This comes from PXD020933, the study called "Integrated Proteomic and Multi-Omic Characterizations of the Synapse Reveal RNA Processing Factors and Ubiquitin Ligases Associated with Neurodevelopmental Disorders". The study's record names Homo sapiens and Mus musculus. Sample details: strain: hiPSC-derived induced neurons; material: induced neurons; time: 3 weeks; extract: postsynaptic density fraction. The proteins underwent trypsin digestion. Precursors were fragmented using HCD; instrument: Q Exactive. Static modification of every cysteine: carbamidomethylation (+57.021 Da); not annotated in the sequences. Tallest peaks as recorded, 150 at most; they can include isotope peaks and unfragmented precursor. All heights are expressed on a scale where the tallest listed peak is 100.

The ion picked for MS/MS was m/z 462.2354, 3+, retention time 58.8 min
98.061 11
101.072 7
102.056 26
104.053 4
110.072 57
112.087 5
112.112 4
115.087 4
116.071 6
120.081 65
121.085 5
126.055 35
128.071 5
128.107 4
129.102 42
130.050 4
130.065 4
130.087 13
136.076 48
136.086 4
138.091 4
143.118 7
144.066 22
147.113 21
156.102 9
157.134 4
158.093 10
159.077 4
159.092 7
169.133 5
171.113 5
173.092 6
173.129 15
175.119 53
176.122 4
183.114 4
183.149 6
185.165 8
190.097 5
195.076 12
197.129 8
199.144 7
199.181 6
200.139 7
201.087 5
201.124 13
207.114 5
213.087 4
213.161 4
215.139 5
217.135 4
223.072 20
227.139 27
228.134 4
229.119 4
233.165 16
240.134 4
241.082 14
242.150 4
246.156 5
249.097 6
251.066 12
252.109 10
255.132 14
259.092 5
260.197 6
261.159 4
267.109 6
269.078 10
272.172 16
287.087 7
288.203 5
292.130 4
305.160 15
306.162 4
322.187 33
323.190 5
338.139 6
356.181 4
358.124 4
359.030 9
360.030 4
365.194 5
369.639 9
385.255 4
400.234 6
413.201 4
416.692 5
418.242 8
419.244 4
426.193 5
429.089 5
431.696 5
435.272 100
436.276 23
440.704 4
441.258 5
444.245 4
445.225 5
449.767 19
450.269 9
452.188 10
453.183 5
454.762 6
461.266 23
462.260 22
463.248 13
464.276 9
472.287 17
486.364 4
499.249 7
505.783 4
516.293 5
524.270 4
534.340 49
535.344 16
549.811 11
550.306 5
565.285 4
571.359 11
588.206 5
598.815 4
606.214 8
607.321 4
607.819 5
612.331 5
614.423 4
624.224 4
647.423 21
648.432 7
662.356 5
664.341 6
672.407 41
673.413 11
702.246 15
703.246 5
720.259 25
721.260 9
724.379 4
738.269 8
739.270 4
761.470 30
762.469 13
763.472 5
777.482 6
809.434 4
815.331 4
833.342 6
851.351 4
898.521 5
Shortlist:
* (ac)-EDAEHNLVLFR (moderate)
Observed mass: 1383.684 Da
Assignments:
m/z 175.119: y1
m/z 322.187: y2
m/z 435.272: y3
m/z 534.340: y4
m/z 647.423: y5
m/z 761.470: y6
m/z 898.521: y7
m/z 449.767: y7++
m/z 549.811: y9++
m/z 607.321: y10++
m/z 287.087: b2
m/z 358.124: b3
m/z 624.224: b5
m/z 738.269: b6
m/z 369.639: b6++
m/z 851.351: b7
m/z 158.093: y1-NH3
m/z 305.160: y2-NH3
m/z 418.242: y3-NH3
m/z 441.258: y7-NH3++
m/z 269.078: b2-H2O
m/z 606.214: b5-H2O
m/z 720.259: b6-H2O
m/z 833.342: b7-H2O
m/z 144.066: a1
m/z 259.092: a2
m/z 173.092: int AE-CO
m/z 185.165: int LV-CO
m/z 200.139: int NL-CO
m/z 201.087: int AE
m/z 213.161: int LV
m/z 228.134: int NL
m/z 233.165: int LF-CO
m/z 249.097: int EH-H2O
m/z 252.109: int HN
m/z 261.159: int LF
m/z 267.109: int EH
m/z 365.194: int HNL
m/z 452.188: int AEHN
m/z 102.056: E immonium
m/z 110.072: H immonium
m/z 112.087: R-NH3 immonium
m/z 120.081: F immonium
m/z 121.085: F immonium M+1
m/z 176.122: y1 M+1
m/z 306.162: y2-NH3 M+1
m/z 323.190: y2 M+1
m/z 419.244: y3-NH3 M+1
m/z 436.276: y3 M+1
m/z 450.269: y7++ M+1
m/z 535.344: y4 M+1
m/z 607.819: y10++ M+1
m/z 648.432: y5 M+1
m/z 721.260: b6-H2O M+1
m/z 739.270: b6 M+1
m/z 762.469: y6 M+1
m/z 763.472: y6 M+2